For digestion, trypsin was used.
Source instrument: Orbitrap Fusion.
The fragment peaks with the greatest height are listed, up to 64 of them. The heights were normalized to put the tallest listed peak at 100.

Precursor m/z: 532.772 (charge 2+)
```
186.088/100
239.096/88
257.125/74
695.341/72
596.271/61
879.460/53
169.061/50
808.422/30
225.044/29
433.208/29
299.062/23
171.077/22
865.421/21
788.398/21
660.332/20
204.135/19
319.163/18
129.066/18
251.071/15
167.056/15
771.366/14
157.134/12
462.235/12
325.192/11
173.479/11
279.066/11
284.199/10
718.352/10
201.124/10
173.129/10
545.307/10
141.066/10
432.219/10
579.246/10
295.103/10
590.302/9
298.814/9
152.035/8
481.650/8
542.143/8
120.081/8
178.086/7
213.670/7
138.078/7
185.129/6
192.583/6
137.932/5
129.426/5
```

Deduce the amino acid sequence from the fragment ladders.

The precursor at m/z 532.772 with charge 2+ has a neutral mass of 1063.529 Da.

y series, read from the C-terminus, starting from water plus a proton (19.018):
y2 204.135: +185.117 = a gap that may be G + K (this step gives no order)
y3 319.163: +115.028 = D
y4 433.208: +114.045 = N
y5 596.271: +163.063 = Y
y6 695.341: +99.070 = V
y7 808.422: +113.081 = L/I
y8 879.460: +71.038 = A
Step from the final y ion to the whole peptide (MH+): 185.08 = a gap that may be A + N, or G + Q (this step gives no order)

Start at 1.007 (a proton) and follow the b series from the N-terminus:
b2 186.088: +185.081 = a gap that may be A + N, or G + Q (this step gives no order)
b3 257.125: +71.037 = A

Partial sequence: (185.081 Da)ALVYND(185.117 Da). Read L as L or I.

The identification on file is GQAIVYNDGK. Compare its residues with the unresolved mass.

185.081 = GQ (calculated 185.080)
185.117 = GK (calculated 185.116)
Whole peptide: calculated 1063.530 Da, measured 1063.529.

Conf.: high
Annotated peaks: y2 204.14 | y3 319.16 | y4 433.21 | y5 596.27 | y6 695.34 | y7 808.42 | y8 879.46 | b2 186.09 | b3 257.13 | y5-17 579.25 | b2-17 169.06 | internal AI-28 157.13 | internal AI 185.13 | internal AIV 284.20